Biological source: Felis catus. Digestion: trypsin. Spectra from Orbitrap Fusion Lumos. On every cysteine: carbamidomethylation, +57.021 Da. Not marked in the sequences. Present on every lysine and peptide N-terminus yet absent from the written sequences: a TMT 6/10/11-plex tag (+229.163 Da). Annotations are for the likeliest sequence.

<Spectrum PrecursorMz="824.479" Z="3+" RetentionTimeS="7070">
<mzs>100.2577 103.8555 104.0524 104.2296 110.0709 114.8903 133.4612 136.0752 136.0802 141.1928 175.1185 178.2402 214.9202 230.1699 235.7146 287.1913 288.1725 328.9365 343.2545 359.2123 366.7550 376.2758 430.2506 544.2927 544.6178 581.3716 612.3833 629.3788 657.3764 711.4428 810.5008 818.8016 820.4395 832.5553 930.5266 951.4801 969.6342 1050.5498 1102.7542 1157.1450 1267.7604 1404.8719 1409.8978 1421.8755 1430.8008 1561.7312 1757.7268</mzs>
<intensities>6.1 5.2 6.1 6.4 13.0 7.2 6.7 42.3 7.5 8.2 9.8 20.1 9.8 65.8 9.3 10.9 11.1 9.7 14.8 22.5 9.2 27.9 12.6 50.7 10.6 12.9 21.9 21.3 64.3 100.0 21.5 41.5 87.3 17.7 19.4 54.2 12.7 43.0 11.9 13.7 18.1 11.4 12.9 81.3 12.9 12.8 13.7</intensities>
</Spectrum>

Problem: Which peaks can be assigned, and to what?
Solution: 711.44 (y(10)^2), 820.44 (b(5)), 1421.88 (y(10)), 230.17 (cleaved tag), 657.38 (b(4)), 951.48 (b(6)), 544.29 (b(3)), 1050.55 (b(7)), 136.08 (imm. Y), 818.80 (precursor-NH3^3), 359.21 (b(1)), 612.38 (y(5)), 810.50 (int PQNIK), 629.38 (a(4)), 930.53 (b(12)^2), 969.63 (y(6)), 430.25 (b(2)), 175.12 (y(1)), 104.05 (imm. M)

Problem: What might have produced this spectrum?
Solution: EANIYMVPQNIKPVLQR
Assignment confidence: secure, 99%

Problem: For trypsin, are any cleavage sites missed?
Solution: Missed sites: 0.